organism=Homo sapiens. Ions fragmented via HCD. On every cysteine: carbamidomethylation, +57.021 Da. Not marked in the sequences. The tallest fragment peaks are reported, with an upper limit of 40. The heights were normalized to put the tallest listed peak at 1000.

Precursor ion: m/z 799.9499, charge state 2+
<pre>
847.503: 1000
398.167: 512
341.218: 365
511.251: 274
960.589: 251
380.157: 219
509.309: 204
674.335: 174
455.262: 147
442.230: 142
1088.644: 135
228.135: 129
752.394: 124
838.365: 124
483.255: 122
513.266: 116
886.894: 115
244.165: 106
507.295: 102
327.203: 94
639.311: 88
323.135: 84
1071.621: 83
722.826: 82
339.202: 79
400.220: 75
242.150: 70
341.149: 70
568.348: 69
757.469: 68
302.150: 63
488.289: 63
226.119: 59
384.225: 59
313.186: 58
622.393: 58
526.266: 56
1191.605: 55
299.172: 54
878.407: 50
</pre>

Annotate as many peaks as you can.
226.119: int PQ | 242.150: int LQ | 244.165: y2 | 299.172: int GLQ | 323.135: b3-H2O | 339.202: int QIP | 341.149: b3 | 341.218: y3 | 380.157: b4-H2O | 398.167: b4 | 400.220: int QTGL | 483.255: a5 | 507.295: int PQLPA | 509.309: y5 | 511.251: b5 | 622.393: y6 | 639.311: b6 | 752.394: b7 | 847.503: y8 | 960.589: y9 | 1071.621: y10-NH3 | 1088.644: y10

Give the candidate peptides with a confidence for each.
[Gln->pyro-Glu]-QQTGLQIPQLPAPPK, 0.99

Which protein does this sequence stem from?
MICOS complex subunit MIC13 (MICOS13, Q5XKP0), residues 61 to 75.